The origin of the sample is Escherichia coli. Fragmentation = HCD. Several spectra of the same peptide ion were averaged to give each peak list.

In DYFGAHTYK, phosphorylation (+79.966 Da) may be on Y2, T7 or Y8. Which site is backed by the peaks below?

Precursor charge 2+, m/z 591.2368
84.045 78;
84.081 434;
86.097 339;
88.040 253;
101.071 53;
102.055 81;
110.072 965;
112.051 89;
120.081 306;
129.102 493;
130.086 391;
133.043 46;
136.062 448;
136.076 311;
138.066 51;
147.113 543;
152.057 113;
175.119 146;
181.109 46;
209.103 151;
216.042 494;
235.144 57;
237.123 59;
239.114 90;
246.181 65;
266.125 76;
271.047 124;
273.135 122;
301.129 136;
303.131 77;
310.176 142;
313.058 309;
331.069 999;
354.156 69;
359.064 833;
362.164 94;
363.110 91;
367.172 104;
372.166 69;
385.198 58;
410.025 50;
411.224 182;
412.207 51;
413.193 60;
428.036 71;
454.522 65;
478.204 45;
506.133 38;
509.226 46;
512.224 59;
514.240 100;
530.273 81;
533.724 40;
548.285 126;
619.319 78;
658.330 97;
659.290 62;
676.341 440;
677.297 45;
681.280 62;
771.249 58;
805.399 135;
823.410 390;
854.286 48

Placement on Y2 fits b2 at 359.064, y6 at 676.341 and y7 at 823.410; placement on T7 does not. Looking at b2 at 359.064, y6 at 676.341 and y7 at 823.410, the match is with Y2, not with Y8. The position is Y2, as in DY(ph)FGAHTYK.

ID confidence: firm, 99%
Matched peaks:
- imm. K-NH3, 84.081
- a1, 88.040
- imm. H, 110.072
- imm. F, 120.081
- y1-H2O, 129.102
- y1-NH3, 130.086
- imm. Y, 136.076
- y1, 147.113
- internal-AH-CO, 181.109
- internal-AH, 209.103
- imm. Y(ph), 216.042
- internal-HT, 239.114
- internal-GAH, 266.125
- y2, 310.176
- a2, 331.069
- b2, 359.064
- internal-GAHT, 367.172
- y3, 411.224
- y7++, 412.207
- internal-FGAH, 413.193
- b3, 506.133
- y4-H2O, 530.273
- y8++, 533.724
- y4, 548.285
- y5, 619.319
- y6-H2O, 658.330
- y6, 676.341
- b6, 771.249
- y7-H2O, 805.399
- y7, 823.410
- b7-H2O, 854.286